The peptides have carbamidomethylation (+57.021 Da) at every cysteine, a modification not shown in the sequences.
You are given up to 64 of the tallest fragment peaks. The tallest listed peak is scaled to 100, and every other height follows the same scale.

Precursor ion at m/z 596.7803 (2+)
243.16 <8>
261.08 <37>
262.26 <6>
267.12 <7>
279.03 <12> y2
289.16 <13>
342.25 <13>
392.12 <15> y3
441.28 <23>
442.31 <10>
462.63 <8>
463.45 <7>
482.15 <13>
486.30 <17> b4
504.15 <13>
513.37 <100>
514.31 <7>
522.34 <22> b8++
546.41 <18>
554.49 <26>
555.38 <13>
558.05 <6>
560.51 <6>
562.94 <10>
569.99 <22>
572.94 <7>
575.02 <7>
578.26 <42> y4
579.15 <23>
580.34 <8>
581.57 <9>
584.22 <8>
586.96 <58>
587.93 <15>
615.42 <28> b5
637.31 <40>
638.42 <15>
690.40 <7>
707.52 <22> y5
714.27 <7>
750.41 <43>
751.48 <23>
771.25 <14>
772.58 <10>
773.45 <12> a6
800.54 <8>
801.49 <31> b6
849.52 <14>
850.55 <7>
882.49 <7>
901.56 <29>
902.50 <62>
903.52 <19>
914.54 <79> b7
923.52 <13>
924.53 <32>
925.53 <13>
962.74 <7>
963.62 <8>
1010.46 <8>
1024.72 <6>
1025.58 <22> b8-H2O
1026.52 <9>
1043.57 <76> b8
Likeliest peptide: DKLEEWIEM [99%]
Mods: none; Molecular formula: C53H81N11O18S; Calculated mass: 1191.5482 Da; Error: -1.8 ppm; Matched intensity: 30%; Bond coverage: 5 of 8; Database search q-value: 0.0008; Source protein: General stress protein 13 (yugI, P80870); Residues: 113-121; Protein's organism: Bacillus subtilis

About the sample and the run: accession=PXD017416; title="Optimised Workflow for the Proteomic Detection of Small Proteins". The origin of the sample is Bacillus subtilis subsp. subtilis str. 168. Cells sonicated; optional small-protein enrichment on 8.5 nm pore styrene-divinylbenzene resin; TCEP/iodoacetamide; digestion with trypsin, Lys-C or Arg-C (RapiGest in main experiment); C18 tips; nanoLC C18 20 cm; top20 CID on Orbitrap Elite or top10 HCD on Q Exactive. Sample conditions: strain: 168 trp+; material: cells (intracellular proteins); extract: Lys-C digest; method: LTQ Orbitrap Elite, CID. Protein cleavage by trypsin. MS2 fragmentation method: CID. Fragment m/z values are accurate only to about 0.5.